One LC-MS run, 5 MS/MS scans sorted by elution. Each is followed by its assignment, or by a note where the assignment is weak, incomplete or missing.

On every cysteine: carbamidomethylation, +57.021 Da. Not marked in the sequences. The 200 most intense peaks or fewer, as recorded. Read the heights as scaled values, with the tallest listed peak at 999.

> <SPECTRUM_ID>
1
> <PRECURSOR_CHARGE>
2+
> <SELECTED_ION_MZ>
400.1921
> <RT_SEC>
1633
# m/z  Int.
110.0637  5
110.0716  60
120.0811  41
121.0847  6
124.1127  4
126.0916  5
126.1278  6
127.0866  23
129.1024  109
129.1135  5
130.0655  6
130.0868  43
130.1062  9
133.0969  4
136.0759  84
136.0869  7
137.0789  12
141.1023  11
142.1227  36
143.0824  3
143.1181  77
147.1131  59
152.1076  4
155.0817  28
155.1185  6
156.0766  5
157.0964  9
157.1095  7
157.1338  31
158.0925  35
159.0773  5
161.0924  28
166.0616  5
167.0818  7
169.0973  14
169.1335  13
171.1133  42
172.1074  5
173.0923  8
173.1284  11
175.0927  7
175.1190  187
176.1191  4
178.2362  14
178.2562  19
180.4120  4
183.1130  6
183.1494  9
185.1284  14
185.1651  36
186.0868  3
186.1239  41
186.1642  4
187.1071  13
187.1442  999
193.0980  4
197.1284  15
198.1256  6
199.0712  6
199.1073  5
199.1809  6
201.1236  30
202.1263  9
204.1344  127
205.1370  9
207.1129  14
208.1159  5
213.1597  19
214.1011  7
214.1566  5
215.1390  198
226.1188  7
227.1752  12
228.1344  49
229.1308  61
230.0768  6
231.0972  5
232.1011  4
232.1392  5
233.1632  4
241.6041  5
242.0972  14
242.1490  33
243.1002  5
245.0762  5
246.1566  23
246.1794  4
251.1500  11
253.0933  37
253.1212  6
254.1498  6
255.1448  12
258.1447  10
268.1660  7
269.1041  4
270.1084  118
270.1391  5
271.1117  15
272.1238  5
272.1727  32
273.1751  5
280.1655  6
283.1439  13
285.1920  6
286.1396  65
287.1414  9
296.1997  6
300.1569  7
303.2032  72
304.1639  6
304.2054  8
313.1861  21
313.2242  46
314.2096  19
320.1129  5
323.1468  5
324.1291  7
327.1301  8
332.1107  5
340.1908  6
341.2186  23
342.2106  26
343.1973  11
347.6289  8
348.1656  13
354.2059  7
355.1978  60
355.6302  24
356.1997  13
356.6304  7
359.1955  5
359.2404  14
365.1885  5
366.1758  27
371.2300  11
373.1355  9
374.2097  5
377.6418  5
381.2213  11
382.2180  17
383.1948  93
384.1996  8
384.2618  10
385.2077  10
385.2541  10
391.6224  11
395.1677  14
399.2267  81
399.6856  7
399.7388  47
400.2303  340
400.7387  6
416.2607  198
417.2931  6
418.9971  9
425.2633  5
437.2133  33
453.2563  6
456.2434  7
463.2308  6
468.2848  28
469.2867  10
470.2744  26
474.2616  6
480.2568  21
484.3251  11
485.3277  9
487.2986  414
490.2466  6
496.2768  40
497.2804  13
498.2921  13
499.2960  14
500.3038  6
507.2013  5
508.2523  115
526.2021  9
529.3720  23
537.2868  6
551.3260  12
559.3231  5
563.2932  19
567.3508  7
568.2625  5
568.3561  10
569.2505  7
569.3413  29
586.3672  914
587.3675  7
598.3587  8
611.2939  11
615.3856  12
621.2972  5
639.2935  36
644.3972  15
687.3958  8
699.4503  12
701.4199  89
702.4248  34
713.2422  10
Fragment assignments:
161.0924  y2
253.0933  b2
366.1758  b3
437.2133  b4
508.2523  b5
639.2935  b6
143.0824  y2-H2O
348.1656  b3-H2O
490.2466  b5-H2O
480.2568  a5
611.2939  a6
110.0716  immonium H
Top hit: HDLAAMAA [low]

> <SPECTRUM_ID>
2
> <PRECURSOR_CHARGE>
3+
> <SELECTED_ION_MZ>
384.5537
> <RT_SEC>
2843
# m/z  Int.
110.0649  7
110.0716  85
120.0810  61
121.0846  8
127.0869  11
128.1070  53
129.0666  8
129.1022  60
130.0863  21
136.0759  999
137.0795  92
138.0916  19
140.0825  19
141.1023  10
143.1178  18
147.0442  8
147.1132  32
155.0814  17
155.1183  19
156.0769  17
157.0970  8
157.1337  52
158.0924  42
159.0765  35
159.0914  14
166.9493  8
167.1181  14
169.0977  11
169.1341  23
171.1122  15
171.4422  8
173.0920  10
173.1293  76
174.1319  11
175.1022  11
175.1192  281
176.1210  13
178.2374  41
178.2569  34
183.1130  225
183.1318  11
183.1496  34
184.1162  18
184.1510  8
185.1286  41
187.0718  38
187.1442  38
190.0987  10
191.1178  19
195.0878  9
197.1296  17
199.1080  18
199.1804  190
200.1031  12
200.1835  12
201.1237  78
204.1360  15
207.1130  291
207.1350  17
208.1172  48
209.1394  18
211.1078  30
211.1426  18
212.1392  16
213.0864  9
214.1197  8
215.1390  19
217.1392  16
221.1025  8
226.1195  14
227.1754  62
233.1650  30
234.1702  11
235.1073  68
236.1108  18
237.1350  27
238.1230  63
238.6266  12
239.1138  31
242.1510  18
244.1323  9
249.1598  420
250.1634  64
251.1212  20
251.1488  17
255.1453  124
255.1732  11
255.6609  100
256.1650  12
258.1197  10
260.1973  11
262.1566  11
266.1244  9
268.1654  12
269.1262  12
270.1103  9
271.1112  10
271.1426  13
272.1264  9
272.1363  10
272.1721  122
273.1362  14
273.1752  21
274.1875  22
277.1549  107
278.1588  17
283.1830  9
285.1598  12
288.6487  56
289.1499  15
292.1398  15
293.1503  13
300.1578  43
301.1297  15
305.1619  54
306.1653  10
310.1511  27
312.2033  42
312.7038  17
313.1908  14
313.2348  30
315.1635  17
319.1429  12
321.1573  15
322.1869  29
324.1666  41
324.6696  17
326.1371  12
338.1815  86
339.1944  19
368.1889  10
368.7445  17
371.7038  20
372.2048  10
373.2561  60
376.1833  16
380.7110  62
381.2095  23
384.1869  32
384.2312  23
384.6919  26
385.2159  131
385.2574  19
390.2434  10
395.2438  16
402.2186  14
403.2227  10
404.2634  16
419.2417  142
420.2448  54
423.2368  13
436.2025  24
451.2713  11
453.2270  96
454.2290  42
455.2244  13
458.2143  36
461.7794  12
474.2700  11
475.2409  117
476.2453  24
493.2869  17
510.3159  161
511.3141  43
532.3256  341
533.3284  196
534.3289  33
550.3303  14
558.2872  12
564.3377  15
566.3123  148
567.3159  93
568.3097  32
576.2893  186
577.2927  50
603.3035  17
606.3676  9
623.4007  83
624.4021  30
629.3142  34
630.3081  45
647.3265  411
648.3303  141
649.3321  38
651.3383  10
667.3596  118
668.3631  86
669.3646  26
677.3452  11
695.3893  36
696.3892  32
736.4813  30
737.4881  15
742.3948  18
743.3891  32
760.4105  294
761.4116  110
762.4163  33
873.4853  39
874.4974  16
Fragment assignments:
175.1192  y1
338.1815  y2
475.2409  y3
238.1230  y3++
576.2893  y4
288.6487  y4++
647.3265  y5
324.1666  y5++
760.4105  y6
380.7110  y6++
277.1549  b2
390.2434  b3
158.0924  y1-NH3
321.1573  y2-NH3
458.2143  y3-NH3
629.3142  y5-H2O
315.1635  y5-H2O++
742.3948  y6-H2O
743.3891  y6-NH3
371.7038  y6-H2O++
249.1598  a2
155.0814  int AT-H2O
157.1337  int LA-CO
173.0920  int AT
185.1286  int LA
199.1804  int LL-CO
221.1025  int TH-H2O
227.1754  int LL
239.1138  int TH
273.1362  int HY-CO
292.1398  int ATH-H2O
301.1297  int HY
310.1511  int ATH
423.2368  int LATH
110.0716  immonium H
136.0759  immonium Y
137.0795  immonium Y iso1
176.1210  y1 iso1
200.1835  int LL-CO iso1
238.6266  y3++ iso1
250.1634  a2 iso1
278.1588  b2 iso1
289.1499  y4++ iso1
324.6696  y5++ iso1
372.2048  y6-H2O++ iso1
381.2095  y6++ iso1
476.2453  y3 iso1
577.2927  y4 iso1
648.3303  y5 iso1
649.3321  y5 iso2
761.4116  y6 iso1
762.4163  y6 iso2
Top hit: LYLLATHYR with an M+2 precursor [very high]
Calculated mass: 1148.6342 Da; Explained intensity: 46%; Bond coverage: 7 of 8; Order not shown by the fragments: L1-Y2

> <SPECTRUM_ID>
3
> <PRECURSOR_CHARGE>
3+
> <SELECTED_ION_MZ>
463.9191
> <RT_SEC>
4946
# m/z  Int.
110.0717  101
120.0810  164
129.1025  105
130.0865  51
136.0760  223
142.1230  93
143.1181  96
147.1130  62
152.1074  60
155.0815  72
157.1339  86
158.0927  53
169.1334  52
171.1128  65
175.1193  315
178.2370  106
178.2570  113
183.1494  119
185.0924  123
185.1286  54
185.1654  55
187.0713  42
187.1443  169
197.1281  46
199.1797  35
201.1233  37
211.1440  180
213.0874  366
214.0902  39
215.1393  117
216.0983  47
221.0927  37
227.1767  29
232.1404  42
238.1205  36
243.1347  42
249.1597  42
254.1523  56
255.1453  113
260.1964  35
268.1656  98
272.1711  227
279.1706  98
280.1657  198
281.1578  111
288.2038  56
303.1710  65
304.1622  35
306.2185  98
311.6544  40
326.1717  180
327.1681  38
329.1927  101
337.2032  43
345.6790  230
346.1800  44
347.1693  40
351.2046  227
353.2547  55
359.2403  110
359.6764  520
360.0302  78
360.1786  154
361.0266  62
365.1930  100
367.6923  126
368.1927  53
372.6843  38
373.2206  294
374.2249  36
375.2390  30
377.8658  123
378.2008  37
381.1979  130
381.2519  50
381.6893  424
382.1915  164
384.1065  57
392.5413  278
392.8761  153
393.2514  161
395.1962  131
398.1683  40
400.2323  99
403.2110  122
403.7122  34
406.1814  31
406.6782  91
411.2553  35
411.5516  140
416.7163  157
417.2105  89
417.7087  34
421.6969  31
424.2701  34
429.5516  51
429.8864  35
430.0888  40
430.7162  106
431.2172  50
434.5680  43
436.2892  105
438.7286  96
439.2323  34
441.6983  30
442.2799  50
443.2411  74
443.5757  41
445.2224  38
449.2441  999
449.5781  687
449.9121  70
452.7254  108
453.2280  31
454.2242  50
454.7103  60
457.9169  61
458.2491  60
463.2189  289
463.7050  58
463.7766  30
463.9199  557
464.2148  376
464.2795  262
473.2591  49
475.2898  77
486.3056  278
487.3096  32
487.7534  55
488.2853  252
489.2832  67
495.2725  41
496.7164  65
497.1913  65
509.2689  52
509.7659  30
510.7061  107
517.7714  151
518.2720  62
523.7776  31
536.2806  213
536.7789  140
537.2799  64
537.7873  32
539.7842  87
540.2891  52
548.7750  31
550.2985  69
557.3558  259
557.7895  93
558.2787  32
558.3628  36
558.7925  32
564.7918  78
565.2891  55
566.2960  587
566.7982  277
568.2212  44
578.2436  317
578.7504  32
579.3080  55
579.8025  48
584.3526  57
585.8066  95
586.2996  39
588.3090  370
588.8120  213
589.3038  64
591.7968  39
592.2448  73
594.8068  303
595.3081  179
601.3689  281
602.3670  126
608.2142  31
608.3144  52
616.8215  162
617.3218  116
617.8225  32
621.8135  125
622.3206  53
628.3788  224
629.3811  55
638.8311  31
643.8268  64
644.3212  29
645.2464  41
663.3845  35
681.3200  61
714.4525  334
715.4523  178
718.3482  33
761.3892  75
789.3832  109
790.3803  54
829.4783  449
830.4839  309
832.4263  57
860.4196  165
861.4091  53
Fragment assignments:
175.1193  y1
272.1711  y2
373.2206  y3
486.3056  y4
628.3788  y6
539.7842  y10++
588.3090  y11++
392.5413  y11+++
638.8311  y12++
215.1393  b2
158.0927  y1-NH3
255.1453  y2-NH3
579.3080  y11-H2O++
197.1281  b2-H2O
351.2046  b4-H2O
187.1443  a2
457.9169  prec-H2O+++
463.9199  prec+++
374.2249  y3 iso1
392.8761  y11+++ iso1
458.2491  prec-H2O+++ iso1
487.3096  y4 iso1
540.2891  y10++ iso1
588.8120  y11++ iso1
629.3811  y6 iso1
Top hit: LTPGLLEAAITPR, carrying a calcium ion in place of two protons (+37.947 Da) at an undetermined site [high]

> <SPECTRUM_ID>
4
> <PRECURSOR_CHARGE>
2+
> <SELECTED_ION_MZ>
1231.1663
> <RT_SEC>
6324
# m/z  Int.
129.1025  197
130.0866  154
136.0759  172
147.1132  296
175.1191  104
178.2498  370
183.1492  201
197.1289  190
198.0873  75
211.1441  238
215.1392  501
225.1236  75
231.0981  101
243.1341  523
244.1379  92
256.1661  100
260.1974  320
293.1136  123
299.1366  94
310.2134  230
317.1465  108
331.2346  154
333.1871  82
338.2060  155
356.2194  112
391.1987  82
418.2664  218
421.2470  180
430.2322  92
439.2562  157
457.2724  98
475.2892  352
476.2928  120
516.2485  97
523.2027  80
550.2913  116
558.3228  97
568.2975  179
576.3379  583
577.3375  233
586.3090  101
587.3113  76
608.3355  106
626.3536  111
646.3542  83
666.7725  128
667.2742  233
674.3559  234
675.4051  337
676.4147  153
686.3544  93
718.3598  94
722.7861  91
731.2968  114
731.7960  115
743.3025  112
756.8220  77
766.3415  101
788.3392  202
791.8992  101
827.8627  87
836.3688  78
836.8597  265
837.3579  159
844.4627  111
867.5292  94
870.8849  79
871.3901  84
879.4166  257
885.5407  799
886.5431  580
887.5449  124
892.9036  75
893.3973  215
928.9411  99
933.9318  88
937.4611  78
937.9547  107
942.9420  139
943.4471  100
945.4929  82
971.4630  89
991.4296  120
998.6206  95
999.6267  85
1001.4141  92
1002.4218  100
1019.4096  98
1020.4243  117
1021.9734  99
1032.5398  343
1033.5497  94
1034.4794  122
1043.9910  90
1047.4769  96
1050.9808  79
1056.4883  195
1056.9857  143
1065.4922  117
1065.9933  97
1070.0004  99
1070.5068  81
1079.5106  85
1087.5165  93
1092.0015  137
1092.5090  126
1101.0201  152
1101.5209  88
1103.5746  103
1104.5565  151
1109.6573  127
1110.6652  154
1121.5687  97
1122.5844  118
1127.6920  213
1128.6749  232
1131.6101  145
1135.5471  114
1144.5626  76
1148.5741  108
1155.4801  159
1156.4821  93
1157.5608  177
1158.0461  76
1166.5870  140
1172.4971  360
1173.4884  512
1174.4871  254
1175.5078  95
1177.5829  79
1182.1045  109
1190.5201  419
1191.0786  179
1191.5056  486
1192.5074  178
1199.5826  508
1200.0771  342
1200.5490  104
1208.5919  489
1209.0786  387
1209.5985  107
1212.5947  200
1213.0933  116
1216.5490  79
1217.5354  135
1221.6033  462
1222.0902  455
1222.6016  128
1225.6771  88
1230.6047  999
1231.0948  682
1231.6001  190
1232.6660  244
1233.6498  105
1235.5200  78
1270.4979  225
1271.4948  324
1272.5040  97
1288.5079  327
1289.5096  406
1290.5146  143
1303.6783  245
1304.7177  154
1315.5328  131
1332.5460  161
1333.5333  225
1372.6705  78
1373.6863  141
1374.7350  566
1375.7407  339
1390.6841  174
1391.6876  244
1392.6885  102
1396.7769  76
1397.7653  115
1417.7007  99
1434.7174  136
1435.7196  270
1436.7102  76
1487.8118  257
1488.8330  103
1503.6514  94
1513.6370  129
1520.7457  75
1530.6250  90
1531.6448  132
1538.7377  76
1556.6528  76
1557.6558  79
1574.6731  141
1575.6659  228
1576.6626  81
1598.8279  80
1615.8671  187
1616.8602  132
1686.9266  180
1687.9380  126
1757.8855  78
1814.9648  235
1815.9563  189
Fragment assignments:
175.1191  y1
333.1871  y3
674.3559  y7
844.4627  y9
1032.5398  y11
1131.6101  y12
1303.6783  y14
1374.7350  y15
1487.8118  y16
1615.8671  y17
1686.9266  y18
1814.9648  y20
256.1661  b3
646.3542  b6
244.1379  y2-H2O
516.2485  b5-NH3
686.3544  b7-NH3
1598.8279  b17-H2O
136.0759  immonium Y
1033.5497  y11 iso1
1375.7407  y15 iso1
1616.8602  y17 iso1
1687.9380  y18 iso1
1815.9563  y20 iso1
Top hit: AALYNLGAAQIAATVSTAVGGQVASR with an M+1 precursor [high]
Calculated mass: 2459.3132 Da; Explained intensity: 12%; Bond coverage: 13 of 25; Order not shown by the fragments: A1-L3, Y4-L6, G7-A8, A13-T14, S16-T17, A18-V19, G20-V23, A24-S25

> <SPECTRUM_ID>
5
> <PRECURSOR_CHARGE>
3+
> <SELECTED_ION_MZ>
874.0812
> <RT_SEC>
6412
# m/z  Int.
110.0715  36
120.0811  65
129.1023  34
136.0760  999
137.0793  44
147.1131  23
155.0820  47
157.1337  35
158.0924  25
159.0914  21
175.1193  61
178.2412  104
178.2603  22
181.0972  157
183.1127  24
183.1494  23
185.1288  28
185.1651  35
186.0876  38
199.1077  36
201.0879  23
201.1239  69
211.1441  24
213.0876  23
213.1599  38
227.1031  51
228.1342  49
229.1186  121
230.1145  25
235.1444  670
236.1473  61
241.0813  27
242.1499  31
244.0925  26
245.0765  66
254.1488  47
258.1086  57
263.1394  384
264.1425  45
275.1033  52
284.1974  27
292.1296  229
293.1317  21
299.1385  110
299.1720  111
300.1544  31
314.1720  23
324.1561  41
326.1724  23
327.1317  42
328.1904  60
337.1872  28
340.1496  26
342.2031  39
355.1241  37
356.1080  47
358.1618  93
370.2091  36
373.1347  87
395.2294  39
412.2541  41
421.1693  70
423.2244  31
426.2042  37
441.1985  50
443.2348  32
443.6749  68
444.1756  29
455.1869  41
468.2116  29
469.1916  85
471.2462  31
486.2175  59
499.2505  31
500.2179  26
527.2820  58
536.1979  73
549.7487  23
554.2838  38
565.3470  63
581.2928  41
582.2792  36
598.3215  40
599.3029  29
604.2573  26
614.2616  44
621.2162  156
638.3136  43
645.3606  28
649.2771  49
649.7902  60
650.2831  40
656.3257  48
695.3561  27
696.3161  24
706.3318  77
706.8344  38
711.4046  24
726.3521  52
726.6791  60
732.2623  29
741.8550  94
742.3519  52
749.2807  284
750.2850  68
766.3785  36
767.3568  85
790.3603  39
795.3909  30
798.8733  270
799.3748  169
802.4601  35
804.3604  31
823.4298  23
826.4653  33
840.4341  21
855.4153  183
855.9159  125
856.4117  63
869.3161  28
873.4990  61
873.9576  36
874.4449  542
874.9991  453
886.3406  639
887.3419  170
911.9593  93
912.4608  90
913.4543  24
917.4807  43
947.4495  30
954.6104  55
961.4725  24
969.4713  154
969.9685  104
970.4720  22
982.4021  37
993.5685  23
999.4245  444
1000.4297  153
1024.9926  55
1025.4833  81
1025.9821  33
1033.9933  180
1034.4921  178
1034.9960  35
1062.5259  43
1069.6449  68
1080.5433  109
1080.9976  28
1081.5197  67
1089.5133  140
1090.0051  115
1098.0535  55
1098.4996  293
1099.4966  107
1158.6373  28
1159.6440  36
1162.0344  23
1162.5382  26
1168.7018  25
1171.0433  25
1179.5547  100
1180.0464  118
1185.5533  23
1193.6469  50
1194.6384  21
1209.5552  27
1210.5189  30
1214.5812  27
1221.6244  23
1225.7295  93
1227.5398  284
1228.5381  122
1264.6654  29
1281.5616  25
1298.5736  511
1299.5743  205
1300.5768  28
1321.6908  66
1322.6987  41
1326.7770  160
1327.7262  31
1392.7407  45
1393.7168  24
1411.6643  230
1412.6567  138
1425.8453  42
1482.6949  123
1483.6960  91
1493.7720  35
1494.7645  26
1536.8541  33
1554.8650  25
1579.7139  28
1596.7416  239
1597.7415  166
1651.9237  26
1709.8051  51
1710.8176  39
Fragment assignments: -
Top hit: no reliable match

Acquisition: organism=Moorella thermoacetica ATCC 39073. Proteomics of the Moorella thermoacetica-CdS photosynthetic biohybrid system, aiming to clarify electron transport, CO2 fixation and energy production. The sample: strain: ATCC 39073. The digestion used trypsin. Which instrument and fragmentation? Orbitrap Fusion Lumos and HCD.